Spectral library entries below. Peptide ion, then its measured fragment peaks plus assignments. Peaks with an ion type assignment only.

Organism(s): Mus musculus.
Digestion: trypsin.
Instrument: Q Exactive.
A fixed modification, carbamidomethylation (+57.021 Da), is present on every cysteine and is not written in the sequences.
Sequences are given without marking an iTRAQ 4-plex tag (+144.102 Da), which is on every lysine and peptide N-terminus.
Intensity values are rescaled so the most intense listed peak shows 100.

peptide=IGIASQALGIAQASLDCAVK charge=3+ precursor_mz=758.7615
101.071 7 immonium Q
143.118 12 int GI-CO
145.108 12 intact tag
171.113 8 int GI
173.128 6 int SL-CO
185.128 6 int IA
200.103 21 int QA
201.123 6 int SL
242.150 7 int GIA
258.194 6 b_1
269.124 7 int ASQ-H2O
271.140 6 int AQA
287.137 6 int ASQ
291.215 100 y_1
347.102 7 int DCA
390.283 42 y_2
400.304 13 a_3
428.299 30 b_3
461.320 22 y_3
499.339 37 b_4
568.359 15 b_5-H2O
586.369 14 b_5
621.352 49 y_4
686.433 7 a_6
696.418 20 b_6-H2O
714.428 53 b_6
736.379 38 y_5
785.465 99 b_7
849.464 16 y_6
898.549 31 b_8
936.495 37 y_7
955.570 100 b_9
1007.532 25 y_8
1068.655 13 b_10
1118.565 9 y_9-NH3
1135.591 9 y_9
1139.689 8 b_11
1206.627 12 y_10
Reliability: very high, 99%

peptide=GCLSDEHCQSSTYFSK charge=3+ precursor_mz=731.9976
110.071 98 immonium H
120.081 7 immonium F
133.043 14 immonium C(cam)
136.076 10 immonium Y
145.109 32 intact tag
174.135 6 a_1
202.130 6 b_1
249.098 13 int EH-H2O
267.108 15 int EH
289.097 10 int CQ
291.215 90 y_1
298.097 7 int HC
334.166 16 a_2
362.162 36 b_2
376.128 8 int CQS
378.247 67 y_2
427.138 5 int EHC
447.250 15 a_3
472.207 25 b_7++
475.246 25 b_3
507.304 5 y_3-H2O
525.316 41 y_3
544.267 14 b_4-H2O
552.222 9 b_8++
562.277 13 b_4
659.296 11 b_5-H2O
677.305 100 b_5
688.380 28 y_4
778.353 15 a_6
789.425 15 y_5
806.348 73 b_6
876.460 13 y_6
915.409 7 a_7
943.402 9 b_7
963.496 15 y_7
1074.522 5 y_8-NH3
1075.526 6 y_8-NH3 isotope
1251.574 9 y_9
Reliability: very high, 99%